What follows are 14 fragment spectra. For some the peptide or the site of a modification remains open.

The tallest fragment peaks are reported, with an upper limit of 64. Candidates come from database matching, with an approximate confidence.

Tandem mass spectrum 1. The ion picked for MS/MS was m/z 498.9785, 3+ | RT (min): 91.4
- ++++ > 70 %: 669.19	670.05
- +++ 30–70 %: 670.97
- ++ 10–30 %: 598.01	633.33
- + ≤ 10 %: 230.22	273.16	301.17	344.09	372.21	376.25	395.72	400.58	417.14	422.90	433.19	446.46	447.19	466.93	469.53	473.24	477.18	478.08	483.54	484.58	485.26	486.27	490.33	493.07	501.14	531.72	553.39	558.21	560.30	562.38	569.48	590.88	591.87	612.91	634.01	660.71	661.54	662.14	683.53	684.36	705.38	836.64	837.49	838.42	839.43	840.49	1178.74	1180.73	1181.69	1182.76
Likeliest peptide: [+229.1629]-AAEGFK[+229.1629]GK[+229.1629]
Estimated probability: 90%
Bonds covered: 5 of 7
What each peak is: 598.01 (y7++), 562.38 (y6++), 493.07 (precursor-H2O+++), 433.19 (y2), 301.17 (b1), 395.72 (y3++), 372.21 (b2), 531.72 (b6++), 473.24 (a3), 273.16 (a1), 560.30 (b7++)

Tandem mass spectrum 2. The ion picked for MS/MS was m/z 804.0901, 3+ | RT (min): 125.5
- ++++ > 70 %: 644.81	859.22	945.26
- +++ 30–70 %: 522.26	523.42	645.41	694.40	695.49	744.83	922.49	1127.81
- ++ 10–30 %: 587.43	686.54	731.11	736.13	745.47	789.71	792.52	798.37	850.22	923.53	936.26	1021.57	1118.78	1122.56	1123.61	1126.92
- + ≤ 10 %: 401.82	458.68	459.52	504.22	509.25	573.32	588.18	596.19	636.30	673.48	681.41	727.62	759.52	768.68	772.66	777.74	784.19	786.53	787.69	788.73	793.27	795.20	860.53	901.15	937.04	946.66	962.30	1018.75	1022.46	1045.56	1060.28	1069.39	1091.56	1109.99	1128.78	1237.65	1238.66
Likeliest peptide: [+229.1629]-K[+229.1629]SQNEQDTVLDGDFTVR
Estimated probability: 99%
Bonds covered: 11 of 16
What each peak is: 859.22 (b11++), 945.26 (b13++), 644.81 (b7++), 695.49 (b8++), 694.40 (y6), 522.26 (y4), 922.49 (y8), 744.83 (b9++), 1122.56 (y10), 686.54 (b8-H2O++), 587.43 (b1), 736.13 (b9-H2O++), 1123.61 (y10 iso1), 792.52 (b10-H2O++), 798.37 (precursor-H2O+++), 1021.57 (y9), 1118.78 (b16++), 923.53 (y8 iso1), 1237.65 (y11), 1022.46 (y9 iso1), 1018.75 (b14++), 1238.66 (y11 iso1), 1045.56 (b5), 401.82 (b3++), 504.22 (y4-H2O)

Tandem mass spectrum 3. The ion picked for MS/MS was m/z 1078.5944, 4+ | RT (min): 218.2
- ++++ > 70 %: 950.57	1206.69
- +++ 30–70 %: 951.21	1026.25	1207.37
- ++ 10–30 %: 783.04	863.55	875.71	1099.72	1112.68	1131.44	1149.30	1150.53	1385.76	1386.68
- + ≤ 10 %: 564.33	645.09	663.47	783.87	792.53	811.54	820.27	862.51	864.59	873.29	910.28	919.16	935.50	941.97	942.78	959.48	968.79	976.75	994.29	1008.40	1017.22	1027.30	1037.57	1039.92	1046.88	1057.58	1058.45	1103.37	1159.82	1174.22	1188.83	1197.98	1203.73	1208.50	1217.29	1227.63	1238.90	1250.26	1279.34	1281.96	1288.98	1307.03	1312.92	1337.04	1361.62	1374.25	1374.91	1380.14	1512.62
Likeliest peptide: [+229.1629]-GTMLGK[+229.1629]IEFEGQSVDFVDPNK[+229.1629]QNLIAEVSTK[+229.1629]
Estimated probability: 99%
Bonds covered: 15 of 30
What each peak is: 950.57 (y13++), 1206.69 (b18++), 1026.25 (b15++), 1150.53 (b25+++), 1131.44 (y16++), 783.04 (b10++), 863.55 (y6), 875.71 (b12++), 1112.68 (b24+++), 1099.72 (b16++), 1149.30 (b17++), 1174.22 (b26+++), 1197.98 (b18-H2O++ or b18-NH3++), 1217.29 (b27+++), 645.09 (b8++), 968.79 (b14++), 1188.83 (y17++), 976.75 (y7), 1057.58 (y15++), 1374.25 (y21++), 663.47 (y4), 564.33 (y3), 1281.96 (y19++), 792.53 (y5), 1159.82 (b7), 1203.73 (y9), 864.59 (y6 iso1)

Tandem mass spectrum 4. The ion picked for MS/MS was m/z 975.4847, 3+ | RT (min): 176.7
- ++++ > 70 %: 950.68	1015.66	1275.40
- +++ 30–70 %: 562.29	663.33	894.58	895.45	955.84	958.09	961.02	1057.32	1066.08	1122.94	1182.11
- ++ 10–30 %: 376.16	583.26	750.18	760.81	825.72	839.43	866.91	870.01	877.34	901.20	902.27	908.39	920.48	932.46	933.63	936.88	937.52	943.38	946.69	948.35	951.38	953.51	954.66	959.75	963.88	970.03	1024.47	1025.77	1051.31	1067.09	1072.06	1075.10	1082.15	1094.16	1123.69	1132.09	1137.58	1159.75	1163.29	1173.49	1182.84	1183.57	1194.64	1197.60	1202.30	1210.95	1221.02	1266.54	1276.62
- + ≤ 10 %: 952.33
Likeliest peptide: [+229.1629]-VIHNEFTLGEEC[+57.0215]ELETMTGEK[+229.1629]
Estimated probability: 99%
Bonds covered: 11 of 20
What each peak is: 1015.66 (b15++), 950.68 (b14++), 1275.40 (b20++), 1182.11 (b18++), 895.45 (y6), 894.58 (b13++), 663.33 (y4), 562.29 (y3), 1066.08 (b16++), 1024.47 (y7), 1266.54 (y9), 1137.58 (y8), 1210.95 (b19++), 877.34 (y6-H2O), 1183.57 (b8), 750.18 (b11++), 376.16 (y1)

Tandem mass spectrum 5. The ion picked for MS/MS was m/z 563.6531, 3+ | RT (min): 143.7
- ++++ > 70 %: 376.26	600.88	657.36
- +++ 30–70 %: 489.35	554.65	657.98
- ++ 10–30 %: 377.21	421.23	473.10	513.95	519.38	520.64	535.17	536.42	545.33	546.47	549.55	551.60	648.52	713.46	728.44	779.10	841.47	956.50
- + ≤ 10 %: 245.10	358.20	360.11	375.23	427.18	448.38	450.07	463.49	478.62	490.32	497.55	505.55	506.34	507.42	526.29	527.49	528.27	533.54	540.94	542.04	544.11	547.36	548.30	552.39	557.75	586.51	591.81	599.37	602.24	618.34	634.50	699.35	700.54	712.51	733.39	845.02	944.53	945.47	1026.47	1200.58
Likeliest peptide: [+229.1629]-QQLELDDELK[+229.1629]
Estimated probability: 99%
Bonds covered: 9 of 9
What each peak is: 376.26 (y1), 657.36 (b9++), 600.88 (b8++), 489.35 (y2), 536.42 (b7++), 728.44 (b4), 421.23 (b5++), 841.47 (b5), 377.21 (y1 iso1), 648.52 (b9-H2O++), 956.50 (b6), 490.32 (y2 iso1), 1200.58 (b8), 527.49 (b7-H2O++), 599.37 (b3), 944.53 (y6-NH3), 591.81 (b8-H2O++), 358.20 (b1), 618.34 (y3), 945.47 (y6-NH3 iso1), 602.24 (y8++), 733.39 (y4)

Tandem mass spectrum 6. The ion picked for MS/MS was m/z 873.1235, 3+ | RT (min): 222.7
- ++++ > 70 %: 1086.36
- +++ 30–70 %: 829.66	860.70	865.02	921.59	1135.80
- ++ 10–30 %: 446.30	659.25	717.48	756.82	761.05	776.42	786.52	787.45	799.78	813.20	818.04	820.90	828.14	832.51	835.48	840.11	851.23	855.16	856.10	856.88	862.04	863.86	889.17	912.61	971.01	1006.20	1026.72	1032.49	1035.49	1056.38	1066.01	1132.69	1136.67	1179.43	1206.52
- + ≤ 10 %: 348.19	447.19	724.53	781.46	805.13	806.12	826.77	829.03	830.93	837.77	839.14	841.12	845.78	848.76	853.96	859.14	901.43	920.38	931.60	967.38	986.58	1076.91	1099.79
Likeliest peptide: [+42.0106]-ASFVTEVLAHSGSLEK[+229.1629]EDLGTR
Estimated probability: 90%
Bonds covered: 10 of 21
What each peak is: 1086.36 (y18++), 829.66 (y13++), 921.59 (y15++), 865.02 (y14++), 1135.80 (y19++), 971.01 (y16++), 761.05 (y12++), 1035.49 (y17++), 717.48 (y11++), 659.25 (b6-H2O), 446.30 (y4), 776.42 (b7), 348.19 (b3)

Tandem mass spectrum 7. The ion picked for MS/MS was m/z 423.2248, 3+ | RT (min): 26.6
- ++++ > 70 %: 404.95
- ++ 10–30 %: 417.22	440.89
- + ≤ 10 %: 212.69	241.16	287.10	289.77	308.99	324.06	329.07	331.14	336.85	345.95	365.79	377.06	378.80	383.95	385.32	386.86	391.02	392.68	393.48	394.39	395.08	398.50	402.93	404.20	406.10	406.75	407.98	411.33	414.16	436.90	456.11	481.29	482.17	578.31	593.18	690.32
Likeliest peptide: [+229.1629]-GHGPPHGHSR
Estimated probability: 98%
Bonds covered: 3 of 9
What each peak is: 417.22 (precursor-H2O+++), 406.75 (b6++), 456.11 (y4), 690.32 (y6), 481.29 (b3), 394.39 (y7++), 482.17 (b3 iso1)

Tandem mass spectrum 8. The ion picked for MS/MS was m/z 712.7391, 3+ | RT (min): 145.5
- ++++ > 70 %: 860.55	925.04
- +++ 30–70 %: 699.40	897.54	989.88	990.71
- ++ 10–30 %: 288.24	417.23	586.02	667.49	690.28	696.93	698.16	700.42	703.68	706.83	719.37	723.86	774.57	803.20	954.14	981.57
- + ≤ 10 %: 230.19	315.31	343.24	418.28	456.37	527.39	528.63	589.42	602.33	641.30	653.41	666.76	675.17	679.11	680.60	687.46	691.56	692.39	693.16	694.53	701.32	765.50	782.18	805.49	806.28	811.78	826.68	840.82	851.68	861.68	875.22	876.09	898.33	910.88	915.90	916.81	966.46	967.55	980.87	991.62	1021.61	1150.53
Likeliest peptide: [+229.1629]-ILAGDK[+229.1629]NYITGDELR
Estimated probability: 99%
Bonds covered: 12 of 14
What each peak is: 925.04 (b13++), 860.55 (b12++), 897.54 (y14++), 699.40 (b5), 288.24 (y2), 981.57 (b14++), 417.23 (y3), 667.49 (b8++), 706.83 (precursor-H2O+++), 723.86 (b9++), 803.20 (b11++), 586.02 (b7++), 690.28 (y6), 700.42 (b5 iso1), 719.37 (y10++), 774.57 (b10++), 343.24 (b1), 840.82 (y13++), 805.49 (y12++), 527.39 (b3), 315.31 (a1), 456.37 (b2), 589.42 (y5), 418.28 (y3 iso1), 966.46 (y8)

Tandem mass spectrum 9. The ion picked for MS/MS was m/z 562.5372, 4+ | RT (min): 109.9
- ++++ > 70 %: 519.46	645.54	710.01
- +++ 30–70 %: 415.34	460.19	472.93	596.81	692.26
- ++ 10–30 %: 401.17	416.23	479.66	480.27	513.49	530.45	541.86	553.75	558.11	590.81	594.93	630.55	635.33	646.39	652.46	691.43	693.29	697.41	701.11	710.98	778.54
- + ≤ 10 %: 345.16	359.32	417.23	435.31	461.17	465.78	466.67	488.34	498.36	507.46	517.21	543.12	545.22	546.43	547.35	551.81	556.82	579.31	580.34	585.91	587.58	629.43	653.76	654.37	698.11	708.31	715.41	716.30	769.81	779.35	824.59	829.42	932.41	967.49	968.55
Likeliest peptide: [+229.1629]-DDTMHETEDVK[+229.1629]EAIR
Estimated probability: 99%
Bonds covered: 8 of 14
What each peak is: 710.01 (y10++), 645.54 (y9++), 519.46 (y11+++), 692.26 (b4), 596.81 (y13+++), 472.93 (y6++), 460.19 (b2), 415.34 (b5++), 530.45 (y7++ or b7++), 479.66 (b6++), 594.93 (b8++ or y8++), 652.46 (b9++), 693.29 (b4 iso1), 778.54 (y11++), 630.55 (b12+++), 635.33 (y14+++), 558.11 (precursor-H2O++++), 587.58 (b11+++), 345.16 (b1), 461.17 (b2 iso1), 359.32 (y3), 829.42 (b5), 488.34 (y4)

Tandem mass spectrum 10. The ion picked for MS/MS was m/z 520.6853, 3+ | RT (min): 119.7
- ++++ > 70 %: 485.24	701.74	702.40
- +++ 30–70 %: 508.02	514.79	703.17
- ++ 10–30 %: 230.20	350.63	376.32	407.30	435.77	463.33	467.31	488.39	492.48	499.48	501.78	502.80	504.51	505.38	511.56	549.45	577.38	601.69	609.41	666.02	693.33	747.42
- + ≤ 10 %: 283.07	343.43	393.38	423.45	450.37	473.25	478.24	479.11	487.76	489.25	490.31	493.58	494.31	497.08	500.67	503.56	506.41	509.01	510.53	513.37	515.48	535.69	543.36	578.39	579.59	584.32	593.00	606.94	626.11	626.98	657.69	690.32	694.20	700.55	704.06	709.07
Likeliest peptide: [+229.1629]-IK[+229.1629]IGLNSK[+229.1629]
Estimated probability: 99%
Bonds covered: 7 of 7
What each peak is: 514.79 (precursor-H2O+++), 609.41 (y7++), 376.32 (y1), 492.48 (b5++), 549.45 (b6++), 435.77 (b4++), 747.42 (y5), 577.38 (y3), 463.33 (y2), 593.00 (b7++), 343.43 (b1), 690.32 (y4), 578.39 (y3 iso1), 700.55 (b2)

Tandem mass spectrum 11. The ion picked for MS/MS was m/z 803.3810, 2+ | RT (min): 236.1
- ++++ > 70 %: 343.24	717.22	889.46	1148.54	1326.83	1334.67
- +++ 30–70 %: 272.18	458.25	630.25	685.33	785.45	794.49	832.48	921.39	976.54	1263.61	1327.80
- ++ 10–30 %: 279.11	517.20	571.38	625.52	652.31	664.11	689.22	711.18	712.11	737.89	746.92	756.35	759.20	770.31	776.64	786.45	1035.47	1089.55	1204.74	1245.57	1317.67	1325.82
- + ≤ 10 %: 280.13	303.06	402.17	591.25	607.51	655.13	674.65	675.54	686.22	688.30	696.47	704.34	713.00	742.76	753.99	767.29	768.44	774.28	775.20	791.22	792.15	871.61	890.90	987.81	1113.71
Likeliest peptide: [+42.0106]-MEVDLSGFNIDAPR
Estimated probability: 99%
Bonds covered: 11 of 13
What each peak is: 1334.67 (b12), 1148.54 (b10), 889.46 (y8), 717.22 (b6 or y13++), 343.24 (y3), 976.54 (y9), 685.33 (y6), 1263.61 (b11), 921.39 (b8), 630.25 (b5), 458.25 (y4), 272.18 (y2), 794.49 (precursor-H2O++), 832.48 (y7), 756.35 (b7-H2O), 517.20 (b4), 571.38 (y5), 1204.74 (y11), 1245.57 (b11-H2O), 1089.55 (y10), 652.31 (y12++), 1317.67 (b12-NH3), 1035.47 (b9), 774.28 (b7), 402.17 (b3), 686.22 (y6 iso1), 303.06 (b2)

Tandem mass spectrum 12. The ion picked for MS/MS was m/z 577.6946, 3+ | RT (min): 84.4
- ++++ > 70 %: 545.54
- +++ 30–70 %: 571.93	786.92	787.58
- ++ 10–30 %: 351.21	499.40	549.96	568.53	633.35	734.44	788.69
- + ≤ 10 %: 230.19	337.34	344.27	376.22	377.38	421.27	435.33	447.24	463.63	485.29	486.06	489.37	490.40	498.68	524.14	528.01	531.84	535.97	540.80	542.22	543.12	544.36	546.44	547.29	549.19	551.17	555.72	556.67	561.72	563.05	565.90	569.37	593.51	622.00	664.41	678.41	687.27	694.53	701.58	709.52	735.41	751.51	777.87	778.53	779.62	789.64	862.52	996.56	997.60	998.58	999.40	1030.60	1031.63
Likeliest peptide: [+229.1629]-NK[+229.1629]PAQTSGLK[+229.1629]
Estimated probability: 99%
Bonds covered: 8 of 9
What each peak is: 571.93 (precursor-H2O+++), 499.40 (b5++), 549.96 (b6++), 633.35 (y4), 734.44 (y5), 351.21 (b2++), 376.22 (y1), 678.41 (b9++), 622.00 (b8++), 1030.60 (y8), 435.33 (b4++), 694.53 (y9++), 997.60 (b5), 344.27 (b1), 593.51 (b7++), 489.37 (y2), 1031.63 (y8 iso1), 701.58 (b2), 735.41 (y5 iso1), 998.58 (b5 iso1), 377.38 (y1 iso1), 862.52 (y6)

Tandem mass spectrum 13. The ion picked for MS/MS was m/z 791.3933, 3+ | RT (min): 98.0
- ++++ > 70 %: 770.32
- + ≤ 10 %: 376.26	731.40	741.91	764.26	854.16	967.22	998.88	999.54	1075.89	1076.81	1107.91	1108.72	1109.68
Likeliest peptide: [+229.1629]-M[+15.9949]C[+57.0215]EAGYSTSYK[+229.1629]EDK[+229.1629]
Estimated probability: 60%
What each peak is: 376.26 (y1)

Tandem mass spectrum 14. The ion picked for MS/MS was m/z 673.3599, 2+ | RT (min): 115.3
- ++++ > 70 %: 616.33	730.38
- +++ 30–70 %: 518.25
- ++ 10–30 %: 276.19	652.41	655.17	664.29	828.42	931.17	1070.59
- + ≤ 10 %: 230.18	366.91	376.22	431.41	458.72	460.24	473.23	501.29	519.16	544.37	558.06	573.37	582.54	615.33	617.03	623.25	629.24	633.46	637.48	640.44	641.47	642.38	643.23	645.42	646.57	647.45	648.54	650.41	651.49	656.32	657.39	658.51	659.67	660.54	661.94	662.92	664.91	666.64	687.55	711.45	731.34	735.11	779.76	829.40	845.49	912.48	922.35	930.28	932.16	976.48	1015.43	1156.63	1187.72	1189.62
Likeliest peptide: [+229.1629]-TGLDPDLETR
Estimated probability: 99%
Bonds covered: 6 of 9
What each peak is: 616.33 (b4), 730.38 (y6), 518.25 (y4), 664.29 (precursor-H2O++), 828.42 (b6), 1070.59 (b8), 276.19 (y2), 615.33 (y5-H2O), 731.34 (y6 iso1), 1015.43 (y9), 473.23 (a3), 845.49 (y7), 519.16 (y4 iso1), 633.46 (y5), 829.40 (b6 iso1)

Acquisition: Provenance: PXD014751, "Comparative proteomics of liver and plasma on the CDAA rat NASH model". The sample originates from Rattus norvegicus. Proteins were cut into peptides with trypsin. How were the spectra acquired? On Orbitrap Fusion Lumos, using CID. The fragment scans are low resolution (about ±0.5 m/z).